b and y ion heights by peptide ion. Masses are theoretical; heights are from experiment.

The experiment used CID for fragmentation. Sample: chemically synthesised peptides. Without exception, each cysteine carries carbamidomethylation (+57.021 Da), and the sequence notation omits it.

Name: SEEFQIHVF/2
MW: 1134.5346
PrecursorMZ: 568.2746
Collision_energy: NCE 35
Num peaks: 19
166.086 6 y1
217.082 46 b2
265.155 9 y2
322.182 4 y5²⁺
346.124 30 b3
402.214 75 y3
436.201 5 b7²⁺
460.237 8 y7²⁺
485.735 33 b8²⁺
493.193 24 b4
515.298 56 y4
524.759 4 y8²⁺
621.251 20 b5
643.356 43 y5
734.336 34 b6
790.425 69 y6
871.394 16 b7
919.467 100 y7
970.463 20 b8

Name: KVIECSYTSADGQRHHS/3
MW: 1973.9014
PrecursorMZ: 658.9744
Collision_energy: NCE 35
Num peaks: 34
243.109 5 y2
341.255 7 b3
361.178 19 y6²⁺
418.692 38 y7²⁺
440.715 5 b7²⁺
454.210 7 y8²⁺
470.297 7 b4
491.239 10 b8²⁺
497.726 5 y9²⁺
536.269 12 y4
548.250 7 y10²⁺
570.274 5 b10²⁺
627.787 12 b11²⁺
630.328 33 b5
664.327 5 y5
673.298 7 y12²⁺
717.360 7 b6
720.327 7 b13²⁺
721.349 17 y6
753.313 26 y13²⁺
798.378 12 b14²⁺
817.834 38 y14²⁺
836.376 19 y7
866.907 57 b15²⁺
874.376 100 y15²⁺
880.423 14 b7
907.413 5 y8
923.910 52 y16²⁺
935.437 52 b16²⁺
981.471 2 b8
994.445 5 y9
1095.493 2 y10
1139.540 2 b10
1254.567 12 b11

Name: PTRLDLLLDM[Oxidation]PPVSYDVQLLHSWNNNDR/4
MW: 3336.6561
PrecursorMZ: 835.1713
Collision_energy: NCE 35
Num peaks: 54
405.248 2 b7²⁺
461.790 2 b8²⁺
519.303 13 b9²⁺
521.726 3 y8²⁺
537.594 2 y13³⁺
578.268 3 y9²⁺
583.320 7 b5
592.821 15 b10²⁺
632.275 2 y5
634.810 3 y10²⁺
641.347 4 b11²⁺
653.982 2 y16³⁺
686.333 4 y17³⁺
689.874 3 b12²⁺
696.404 5 b6
698.839 2 y11²⁺
718.684 43 y18³⁺
739.408 5 b13²⁺
748.374 5 y12²⁺
767.695 27 y19³⁺
782.924 7 b14²⁺
805.887 10 y13²⁺
809.488 16 b7
811.766 5 b21³⁺
818.354 15 y6
881.427 4 y22³⁺
887.419 9 y14²⁺
902.804 2 b23³⁺
905.386 7 y7
919.122 4 y23³⁺
921.969 2 b16²⁺
922.572 13 b8
930.935 17 y15²⁺
940.818 2 b24³⁺
957.464 3 y24³⁺
971.503 2 b17²⁺
978.832 2 b25³⁺
980.469 5 y16²⁺
995.159 3 y25³⁺
1016.846 3 b26³⁺
1028.995 39 y17²⁺
1035.532 2 b18²⁺
1037.599 12 b9
1042.445 4 y8
1047.193 2 y26³⁺
1055.189 4 b27³⁺
1077.522 100 y18²⁺
1080.875 3 y27³⁺
1148.616 1 b20²⁺
1151.039 9 y19²⁺
1155.529 1 y9
1184.634 23 b10
1208.553 12 y20²⁺
1265.095 2 y21²⁺

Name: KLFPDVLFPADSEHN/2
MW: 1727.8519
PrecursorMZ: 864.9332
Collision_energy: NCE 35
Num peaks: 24
270.120 6 y2
389.255 14 b3
399.162 2 y3
486.194 14 y4
601.221 19 y5
670.810 9 y12²⁺
672.258 7 y6
700.403 16 b6
744.344 29 y13²⁺
769.311 100 y7
798.906 49 b14²⁺
800.886 6 y14²⁺
813.487 31 b7
916.380 46 y8
960.555 66 b8
1029.464 26 y9
1057.608 1 b9
1128.532 22 y10
1243.559 23 y11
1330.704 2 b12
1340.612 55 y12
1459.747 17 b13
1487.680 8 y13
1600.764 3 y14

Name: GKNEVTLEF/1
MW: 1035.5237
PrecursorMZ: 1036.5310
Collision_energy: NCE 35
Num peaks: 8
408.213 1 y3
429.209 5 b4
528.278 29 b5
608.329 7 y5
629.325 17 b6
737.372 4 y6
742.409 81 b7
871.452 100 b8

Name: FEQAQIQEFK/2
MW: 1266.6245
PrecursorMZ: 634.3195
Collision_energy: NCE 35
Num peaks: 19
277.118 36 b2
294.181 29 y2
396.716 4 y6²⁺
405.177 57 b3
423.224 40 y3
476.214 25 b4
496.264 58 y8²⁺
551.282 84 y4
560.785 7 y9²⁺
604.273 30 b5
664.366 72 y5
717.357 44 b6
792.425 64 y6
845.415 27 b7
863.462 100 y7
974.458 39 b8
991.521 89 y8
1120.563 2 y9
1121.526 19 b9

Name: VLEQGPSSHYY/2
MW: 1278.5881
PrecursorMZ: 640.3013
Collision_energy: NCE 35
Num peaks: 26
182.081 3 y1
213.160 18 b2
342.202 14 b3
345.145 10 y2
377.164 2 y6²⁺
405.674 3 y7²⁺
468.233 9 b9²⁺
469.704 5 y8²⁺
470.261 18 b4
482.203 11 y3
527.282 25 b5
534.225 34 y9²⁺
549.764 100 b10²⁺
569.235 17 y4
590.767 18 y10²⁺
624.335 4 b6
656.267 4 y5
711.367 3 b7
753.320 48 y6
798.399 5 b8
810.342 74 y7
935.458 7 b9
938.400 26 y8
1067.443 42 y9
1098.521 24 b10
1180.527 3 y10

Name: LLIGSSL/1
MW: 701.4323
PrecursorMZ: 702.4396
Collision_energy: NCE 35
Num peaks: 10
219.134 3 y2
227.175 7 b2
306.166 2 y3
340.259 8 b3
363.187 9 y4
397.281 11 b4
476.271 100 y5
484.313 35 b5
571.345 62 b6
589.356 8 y6

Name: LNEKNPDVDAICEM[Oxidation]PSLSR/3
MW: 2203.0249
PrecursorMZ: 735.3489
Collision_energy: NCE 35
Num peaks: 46
228.134 1 b2
262.151 10 y2
353.681 2 y6²⁺
357.177 2 b3
375.235 4 y3
406.201 2 b7²⁺
418.203 4 y7²⁺
455.735 4 b8²⁺
462.267 6 y4
485.272 2 b4
498.218 38 y8²⁺
513.249 9 b9²⁺
548.767 37 b10²⁺
554.760 21 y9²⁺
559.320 100 y5
590.278 8 y10²⁺
599.315 11 b5
605.309 23 b11²⁺
647.792 8 y11²⁺
685.324 15 b12²⁺
696.367 2 b6
697.326 4 y12²⁺
706.355 27 y6
749.846 3 b13²⁺
803.366 7 y14²⁺
811.394 6 b7
823.363 52 b14²⁺
835.398 31 y7
860.387 1 y15²⁺
871.890 4 b15²⁺
910.463 9 b8
915.406 5 b16²⁺
924.435 2 y16²⁺
971.948 28 b17²⁺
988.956 5 y17²⁺
995.428 85 y8
1015.464 11 b18²⁺
1025.490 6 b9
1096.527 27 b10
1108.513 13 y9
1179.550 2 y10
1209.611 23 b11
1294.577 5 y11
1369.642 2 b12
1498.684 3 b13
1645.720 1 b14

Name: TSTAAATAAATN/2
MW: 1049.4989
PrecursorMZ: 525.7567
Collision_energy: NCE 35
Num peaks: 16
234.108 9 y2
305.146 14 y3
361.172 2 b4
376.183 16 y4
432.209 12 b5
447.220 34 y5
503.246 65 b6
548.267 100 y6
604.294 29 b7
619.305 24 y7
675.331 20 b8
690.342 5 y8
746.368 24 b9
761.379 1 y9
817.405 14 b10
918.453 17 b11

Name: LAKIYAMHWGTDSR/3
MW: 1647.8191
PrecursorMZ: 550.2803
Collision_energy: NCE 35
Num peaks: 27
175.119 4 y1
185.128 1 b2
262.151 47 y2
313.223 4 b3
361.167 1 y6²⁺
377.178 2 y3
426.307 13 b4
429.696 7 y7²⁺
464.757 15 b8²⁺
478.226 4 y4
495.217 4 y8²⁺
530.735 3 y9²⁺
535.247 13 y5
557.797 4 b9²⁺
586.308 2 b10²⁺
589.371 3 b5
612.267 32 y10²⁺
636.832 4 b11²⁺
660.408 4 b6
668.809 41 y11²⁺
694.345 100 b12²⁺
721.326 21 y6
732.856 27 y12²⁺
768.375 7 y13²⁺
791.448 7 b7
858.385 4 y7
928.507 4 b8

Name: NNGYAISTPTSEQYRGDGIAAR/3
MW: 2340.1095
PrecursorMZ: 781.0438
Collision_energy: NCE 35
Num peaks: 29
229.093 2 b2
286.115 4 b3
330.177 2 y7²⁺
430.277 1 y4
449.178 6 b4
487.299 5 y5
520.215 4 b5
602.326 2 y6
633.299 6 b6
659.347 3 y7
661.826 1 y12²⁺
712.350 3 y13²⁺
720.331 5 b7
760.876 30 y14²⁺
811.400 28 y15²⁺
821.379 11 b8
854.916 100 y16²⁺
911.458 54 y17²⁺
918.432 1 b9
927.916 2 b17²⁺
946.977 71 y18²⁺
956.427 2 b18²⁺
978.512 1 y9
1019.479 2 b10
1028.508 27 y19²⁺
1048.488 3 b20²⁺
1057.019 28 y20²⁺
1084.006 1 b21²⁺
1106.570 3 y10

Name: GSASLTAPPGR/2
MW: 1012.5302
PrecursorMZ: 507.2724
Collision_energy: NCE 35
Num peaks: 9
399.727 2 y8²⁺
416.214 10 b5
426.246 100 y4
435.246 1 y9²⁺
497.283 18 y5
517.262 3 b6
588.299 54 b7
598.331 27 y6
711.415 3 y7